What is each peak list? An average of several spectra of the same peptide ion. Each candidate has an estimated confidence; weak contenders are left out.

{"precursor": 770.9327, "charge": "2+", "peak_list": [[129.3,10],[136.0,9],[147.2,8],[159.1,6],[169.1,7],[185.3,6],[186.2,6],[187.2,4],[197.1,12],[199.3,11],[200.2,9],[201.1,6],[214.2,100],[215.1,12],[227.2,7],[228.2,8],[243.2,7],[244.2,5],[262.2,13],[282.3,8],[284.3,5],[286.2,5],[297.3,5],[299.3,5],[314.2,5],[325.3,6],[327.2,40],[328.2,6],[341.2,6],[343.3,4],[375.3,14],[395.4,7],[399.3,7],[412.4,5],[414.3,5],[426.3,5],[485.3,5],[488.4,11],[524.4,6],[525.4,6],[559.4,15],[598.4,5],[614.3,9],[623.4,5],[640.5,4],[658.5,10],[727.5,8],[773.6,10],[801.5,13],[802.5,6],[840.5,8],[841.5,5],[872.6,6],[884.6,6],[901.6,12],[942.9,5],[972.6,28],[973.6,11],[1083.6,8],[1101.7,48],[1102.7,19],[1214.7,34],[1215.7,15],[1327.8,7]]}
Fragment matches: 147.2 -> y(1); 262.2 -> y(2); 375.3 -> y(3); 488.4 -> y(4); 559.4 -> y(5); 658.5 -> y(6); 773.6 -> y(7); 901.6 -> y(8); 972.6 -> y(9); 1101.7 -> y(10); 1214.7 -> y(11); 1327.8 -> y(12); 214.2 -> b(2); 327.2 -> b(3); 884.6 -> y(8)-NH3; 1083.6 -> y(10)-H2O; 197.1 -> b(2)-NH3; 623.4 -> b(6)-NH3; 299.3 -> a(3); 412.4 -> a(4); 973.6 -> y(9) iso1; 1102.7 -> y(10) iso1; 1215.7 -> y(11) iso1
Best match: VNIIEAQDVAILDK
Estimated confidence: near certain
Modified residues: none; Formula: C68H117N17O23; Cleavages seen: 12 of 13; Order taken from the database: V1-N2

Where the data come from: Derived from Zea mays. Fragmentation technique: HCD. Low-resolution MS/MS; allow 0.5 m/z on fragment masses.